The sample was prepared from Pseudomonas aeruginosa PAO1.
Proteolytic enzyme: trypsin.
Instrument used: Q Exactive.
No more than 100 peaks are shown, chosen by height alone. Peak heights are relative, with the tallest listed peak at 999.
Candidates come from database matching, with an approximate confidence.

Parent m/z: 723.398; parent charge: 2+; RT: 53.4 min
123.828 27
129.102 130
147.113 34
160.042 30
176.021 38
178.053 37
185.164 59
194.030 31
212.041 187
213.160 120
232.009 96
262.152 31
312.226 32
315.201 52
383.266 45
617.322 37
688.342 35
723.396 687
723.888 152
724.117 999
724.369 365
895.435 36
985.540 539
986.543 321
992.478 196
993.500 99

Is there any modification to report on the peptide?
Negative.

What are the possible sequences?
LVVAAPGDHRDPAK
Probability: 99%

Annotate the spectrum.
m/z 147.11: y1
m/z 315.20: y3
m/z 895.44: y8
m/z 992.48: y9
m/z 617.32: y12(2+)
m/z 213.16: b2
m/z 312.23: b3
m/z 383.27: b4
m/z 129.10: y1-H2O
m/z 185.16: a2
m/z 723.40: p(2+)